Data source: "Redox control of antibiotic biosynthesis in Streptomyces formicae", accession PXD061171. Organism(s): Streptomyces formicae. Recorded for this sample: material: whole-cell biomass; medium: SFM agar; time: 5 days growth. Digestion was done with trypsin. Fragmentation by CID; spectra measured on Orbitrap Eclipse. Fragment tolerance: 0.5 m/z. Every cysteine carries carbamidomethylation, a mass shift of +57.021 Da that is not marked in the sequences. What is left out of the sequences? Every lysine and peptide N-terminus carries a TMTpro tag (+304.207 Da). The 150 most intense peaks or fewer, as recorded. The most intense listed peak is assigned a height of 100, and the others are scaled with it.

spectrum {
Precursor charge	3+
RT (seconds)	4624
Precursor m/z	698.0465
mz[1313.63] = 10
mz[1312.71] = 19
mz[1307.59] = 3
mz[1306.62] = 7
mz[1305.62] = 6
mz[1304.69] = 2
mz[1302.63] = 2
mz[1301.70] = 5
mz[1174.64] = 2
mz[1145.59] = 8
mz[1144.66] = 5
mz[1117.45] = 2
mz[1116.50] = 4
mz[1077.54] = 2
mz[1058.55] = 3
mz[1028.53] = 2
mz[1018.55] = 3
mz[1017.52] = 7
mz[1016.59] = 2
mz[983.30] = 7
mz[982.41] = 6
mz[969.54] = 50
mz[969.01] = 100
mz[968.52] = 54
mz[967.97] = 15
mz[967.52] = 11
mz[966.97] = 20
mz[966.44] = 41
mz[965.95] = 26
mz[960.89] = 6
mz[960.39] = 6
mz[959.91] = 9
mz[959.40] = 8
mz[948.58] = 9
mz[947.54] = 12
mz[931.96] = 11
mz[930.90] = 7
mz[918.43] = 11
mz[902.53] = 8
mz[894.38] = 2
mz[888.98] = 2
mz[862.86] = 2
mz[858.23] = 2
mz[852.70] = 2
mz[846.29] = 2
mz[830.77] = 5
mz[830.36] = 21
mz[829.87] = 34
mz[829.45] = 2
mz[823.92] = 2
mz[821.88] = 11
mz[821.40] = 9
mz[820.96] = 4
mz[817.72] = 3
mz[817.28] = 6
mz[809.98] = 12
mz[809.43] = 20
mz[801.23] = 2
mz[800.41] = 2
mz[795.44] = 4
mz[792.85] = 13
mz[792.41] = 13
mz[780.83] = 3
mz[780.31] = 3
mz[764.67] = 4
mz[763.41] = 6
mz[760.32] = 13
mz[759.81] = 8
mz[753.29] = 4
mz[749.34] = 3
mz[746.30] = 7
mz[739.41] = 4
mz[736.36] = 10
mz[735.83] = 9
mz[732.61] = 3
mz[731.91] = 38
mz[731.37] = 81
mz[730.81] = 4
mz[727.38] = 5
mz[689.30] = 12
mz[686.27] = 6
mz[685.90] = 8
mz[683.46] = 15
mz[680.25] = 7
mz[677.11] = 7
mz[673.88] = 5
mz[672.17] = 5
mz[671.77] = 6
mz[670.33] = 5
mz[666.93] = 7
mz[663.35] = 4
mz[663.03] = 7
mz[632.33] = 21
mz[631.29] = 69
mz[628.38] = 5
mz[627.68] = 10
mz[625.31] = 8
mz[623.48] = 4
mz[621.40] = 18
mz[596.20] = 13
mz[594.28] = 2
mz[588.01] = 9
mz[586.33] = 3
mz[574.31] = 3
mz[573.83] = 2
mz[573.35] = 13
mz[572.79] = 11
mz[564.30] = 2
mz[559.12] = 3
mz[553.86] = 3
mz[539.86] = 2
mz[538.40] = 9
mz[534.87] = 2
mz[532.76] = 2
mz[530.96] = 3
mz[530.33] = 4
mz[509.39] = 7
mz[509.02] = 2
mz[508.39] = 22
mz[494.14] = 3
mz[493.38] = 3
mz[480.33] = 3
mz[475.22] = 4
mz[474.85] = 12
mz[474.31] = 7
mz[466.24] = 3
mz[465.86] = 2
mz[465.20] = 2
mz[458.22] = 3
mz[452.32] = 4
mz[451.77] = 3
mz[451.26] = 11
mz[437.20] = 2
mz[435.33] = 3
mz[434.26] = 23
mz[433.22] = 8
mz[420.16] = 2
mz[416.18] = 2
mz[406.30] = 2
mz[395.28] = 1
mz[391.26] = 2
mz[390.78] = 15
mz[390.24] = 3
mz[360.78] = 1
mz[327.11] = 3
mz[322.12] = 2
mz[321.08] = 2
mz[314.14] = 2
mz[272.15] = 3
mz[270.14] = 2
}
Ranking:
1) EW(kyn)RPVVVTADGVWGGR | 0.90
Cleavages seen: 11 of 15; Source protein: Probable subtilase-type protease inhibitor (sti, A0A291Q0S2); Protein's organism: Streptomyces formicae
Assignments: 390.78 (b3++) | 406.30 (a1+) | 434.26 (b1+) | 435.33 (b1+ M+1) | 538.40 (b6++) | 588.01 (b7++) | 596.20 (a2+) | 631.29 (y6+) | 632.33 (y6+ M+1) | 731.37 (b10++) | 746.30 (y7+) | 760.32 (b11++) | 780.31 (b3+) | 809.43 (b12++) | 829.87 (y15++) | 902.53 (b13++) | 918.43 (y9+) | 959.91 (b15++) | 1017.52 (y10+) | 1018.55 (y10+ M+1) | 1116.50 (y11+) | 1117.45 (y11+ M+1) | 1174.64 (b7+) | 1312.71 (y13+) | 1313.63 (y13+ M+1)